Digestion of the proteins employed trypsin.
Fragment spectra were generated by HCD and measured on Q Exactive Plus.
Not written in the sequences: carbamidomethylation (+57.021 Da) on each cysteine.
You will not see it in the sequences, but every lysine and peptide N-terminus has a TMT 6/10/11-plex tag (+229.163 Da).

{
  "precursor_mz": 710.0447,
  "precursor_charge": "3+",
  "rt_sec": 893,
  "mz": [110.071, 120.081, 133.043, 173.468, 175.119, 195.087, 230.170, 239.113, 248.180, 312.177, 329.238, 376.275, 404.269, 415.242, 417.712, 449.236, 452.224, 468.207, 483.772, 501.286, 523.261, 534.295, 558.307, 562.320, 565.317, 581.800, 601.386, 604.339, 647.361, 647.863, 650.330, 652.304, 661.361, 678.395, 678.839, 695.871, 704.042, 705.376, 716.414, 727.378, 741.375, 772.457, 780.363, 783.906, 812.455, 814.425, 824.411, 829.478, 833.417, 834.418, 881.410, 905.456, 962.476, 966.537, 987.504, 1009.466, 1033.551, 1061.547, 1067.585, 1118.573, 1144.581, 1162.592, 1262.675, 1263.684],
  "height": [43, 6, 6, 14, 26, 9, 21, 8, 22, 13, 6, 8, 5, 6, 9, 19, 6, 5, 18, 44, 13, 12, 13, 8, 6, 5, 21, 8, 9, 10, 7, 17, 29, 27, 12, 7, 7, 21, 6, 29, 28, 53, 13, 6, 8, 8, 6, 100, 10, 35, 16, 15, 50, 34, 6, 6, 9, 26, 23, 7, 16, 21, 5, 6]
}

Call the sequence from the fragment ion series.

The precursor sits at m/z 710.0447 with charge 3+, so the neutral mass is 2127.112 Da.

Reading the y ions from the C-terminus, with water plus a proton (19.018) as the start:
y1 175.119: +156.101 = R
y2 312.177: +137.058 = H
y3 449.236: +137.059 = H
y4 562.320: +113.084 = L/I
y6 772.457: +210.137 = a gap consistent with L/I + P
y7 829.478: +57.021 = G
y8 966.537: +137.059 = H
y9 1067.585: +101.048 = T
Difference between MH+ and the last y ion: 1060.53 = a stretch that the mass alone does not identify

We read the b series from the N-terminus, starting from a proton (1.007):
b1 329.238: +328.231 = V with the terminal +229.16
b3 501.286: +172.048 = a gap consistent with D + G
b4 558.307: +57.021 = G
b5 705.376: +147.069 = F
b6 834.418: +129.042 = E
b7 905.456: +71.038 = A
b8 962.476: +57.020 = G
b9 1061.547: +99.071 = V
b10 1162.592: +101.045 = T

Reading, N- to C-terminus: V[172.048 Da]GFEAGVTHG[210.137 Da]LHHR (unresolved stretches are given as masses). I and L are not distinguished.

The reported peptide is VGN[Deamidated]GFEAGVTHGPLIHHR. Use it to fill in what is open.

- GN[Deamidated]: calculated 172.048, observed 172.048
- PL: calculated 210.137, observed 210.137
The peptide's calculated mass is 2127.118 Da.

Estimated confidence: high, 98%
Interpreted peaks:
- 175.119: y1
- 312.177: y2
- 449.236: y3
- 562.320: y4
- 772.457: y6
- 829.478: y7
- 415.242: y7 2+
- 966.537: y8
- 483.772: y8 2+
- 1067.585: y9
- 534.295: y9 2+
- 647.863: y12 2+
- 814.425: y15 2+
- 329.238: b1
- 501.286: b3
- 558.307: b4
- 705.376: b5
- 834.418: b6
- 905.456: b7
- 962.476: b8
- 1061.547: b9
- 1162.592: b10
- 650.330: b11 2+
- 678.839: b12 2+
- 783.906: b14 2+
- 812.455: y7-NH3
- 1144.581: b10-H2O
- 1033.551: a9
- 704.042: precursor-H2O 3+
- 195.087: int HG
- 239.113: int TH
- 110.071: H immonium
- 120.081: F immonium
- 230.170: intact tag